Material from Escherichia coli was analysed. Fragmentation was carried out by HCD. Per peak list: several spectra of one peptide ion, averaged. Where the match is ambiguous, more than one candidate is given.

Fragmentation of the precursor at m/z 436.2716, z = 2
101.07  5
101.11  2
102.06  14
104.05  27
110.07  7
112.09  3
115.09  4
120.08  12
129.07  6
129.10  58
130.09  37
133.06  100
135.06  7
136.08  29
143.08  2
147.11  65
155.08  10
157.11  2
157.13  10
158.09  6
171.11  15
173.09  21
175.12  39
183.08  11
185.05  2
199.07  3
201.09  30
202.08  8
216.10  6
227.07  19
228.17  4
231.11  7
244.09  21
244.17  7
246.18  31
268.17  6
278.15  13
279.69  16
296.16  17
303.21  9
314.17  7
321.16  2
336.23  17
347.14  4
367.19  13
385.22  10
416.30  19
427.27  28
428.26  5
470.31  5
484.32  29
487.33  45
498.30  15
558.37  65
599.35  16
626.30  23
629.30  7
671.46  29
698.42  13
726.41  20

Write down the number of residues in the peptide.
Residue count: 8.

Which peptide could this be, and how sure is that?
  EALAALKR (99%)

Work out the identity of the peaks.
y1: 175.12
y2: 303.21
y3: 416.30
y4: 487.33
y4^2: 244.17
y5: 558.37
y5^2: 279.69
y6: 671.46
y6^2: 336.23
b2: 201.09
b3: 314.17
y1-H2O: 157.11
y1-NH3: 158.09
y4-NH3: 470.31
b2-H2O: 183.08
b3-H2O: 296.16
b4-H2O: 367.19
a1: 102.06
a2: 173.09
parent-H2O^2: 427.27
imm K: 101.11
imm R-NH3: 112.09